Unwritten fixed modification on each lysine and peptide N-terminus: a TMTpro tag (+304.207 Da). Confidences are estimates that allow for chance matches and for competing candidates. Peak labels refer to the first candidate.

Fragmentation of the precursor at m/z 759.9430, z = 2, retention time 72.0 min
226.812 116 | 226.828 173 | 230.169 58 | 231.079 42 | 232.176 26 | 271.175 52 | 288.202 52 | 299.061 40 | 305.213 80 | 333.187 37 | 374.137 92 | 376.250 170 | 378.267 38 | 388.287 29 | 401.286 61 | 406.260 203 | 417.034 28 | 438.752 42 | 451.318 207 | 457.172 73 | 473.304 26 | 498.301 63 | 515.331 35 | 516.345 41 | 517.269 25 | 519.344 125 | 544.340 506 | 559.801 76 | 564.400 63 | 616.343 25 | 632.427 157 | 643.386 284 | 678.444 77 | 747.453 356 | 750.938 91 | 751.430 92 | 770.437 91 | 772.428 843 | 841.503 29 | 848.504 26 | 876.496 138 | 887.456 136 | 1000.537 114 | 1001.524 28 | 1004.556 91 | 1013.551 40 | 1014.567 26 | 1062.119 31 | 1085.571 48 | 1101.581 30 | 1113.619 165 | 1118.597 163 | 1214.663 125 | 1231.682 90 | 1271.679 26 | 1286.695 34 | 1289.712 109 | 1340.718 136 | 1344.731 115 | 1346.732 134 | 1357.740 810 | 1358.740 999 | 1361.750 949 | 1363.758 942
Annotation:
mz,ion
271.175,y(2)-NH3
288.202,y(2)
305.213,tag ion
378.267,a(1)
401.286,y(3)
406.260,b(1)
498.301,y(4)-NH3
515.331,y(4)
519.344,b(2)
632.427,b(3)
643.386,y(5)
747.453,b(4)
750.938,p-H2O++
751.430,p-NH3++
772.428,y(6)
848.504,a(5)
876.496,b(5)
887.456,y(7)
1000.537,y(8)
1004.556,b(6)
1113.619,y(9)
1118.597,b(7)
1214.663,b(8)-NH3
1231.682,b(8)
Peptide call: TLLDEQNILR 0.99
Monoisotopic mass: 1517.8738 Da | Share of listed intensity explained: 35% | Cleavages seen: 8 of 9 | Source protein: Uncharacterized RNA methyltransferase Bd2056 (Bd2056, Q6MLF5) | Organism: Bdellovibrio bacteriovorus | Precursor neutral mass: 1517.871 Da | Order taken from the database: L9-R10
Another precursor seems to contribute: APAPEM(ox)TIMGDYNLK, 3+, precursor 759.07. Ions: y(1) 451.318, b(2) 473.304, b(3) 544.340, y(2) 564.400, y(3) 678.444, b(5) 770.437, y(4) 841.503, y(6) 1013.551

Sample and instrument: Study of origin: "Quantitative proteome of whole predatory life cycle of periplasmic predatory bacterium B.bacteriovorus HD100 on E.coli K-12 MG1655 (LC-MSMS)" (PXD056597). The sample was taken from Bdellovibrio bacteriovorus HD100. The digest was prepared with trypsin. Measurements were performed with Orbitrap Fusion Lumos as the instrument.